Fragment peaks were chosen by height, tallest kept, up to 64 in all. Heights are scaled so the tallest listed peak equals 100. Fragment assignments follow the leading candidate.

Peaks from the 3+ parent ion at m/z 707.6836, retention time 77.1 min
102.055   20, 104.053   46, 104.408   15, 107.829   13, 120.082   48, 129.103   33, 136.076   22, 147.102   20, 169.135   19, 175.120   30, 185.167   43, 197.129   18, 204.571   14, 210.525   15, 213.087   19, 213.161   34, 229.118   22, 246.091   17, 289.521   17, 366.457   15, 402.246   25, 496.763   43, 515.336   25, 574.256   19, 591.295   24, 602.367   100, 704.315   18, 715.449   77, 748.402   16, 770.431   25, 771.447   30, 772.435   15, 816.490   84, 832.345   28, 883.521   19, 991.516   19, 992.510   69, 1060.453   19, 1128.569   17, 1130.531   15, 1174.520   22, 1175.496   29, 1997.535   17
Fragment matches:
175.12 → y1 +R
402.25 → y3 +IN
515.34 → y4 +L
602.37 → y5 +S
715.45 → y6 +L
816.49 → y7 +T
197.13 → b2 +VP
574.26 → b5 +M(ox)TE
832.35 → b7 +EE
1060.45 → b9 +LD
169.14 → a2
102.06 → E immonium
104.05 → M immonium
Possible sequences:
1) VPM(ox)TEEELDNMTLSLINR: near certain
Elemental formula: C88H149N23O33S2
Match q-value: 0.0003
Protein match: Iron-sulfur cluster biogenesis chaperone, mitochondrial (SSQ1, Q05931)
Location: 334-351
Taxon: Saccharomyces cerevisiae

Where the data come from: The sample analysed here came from Saccharomyces cerevisiae. For digestion, trypsin was used. The fragmentation method was HCD.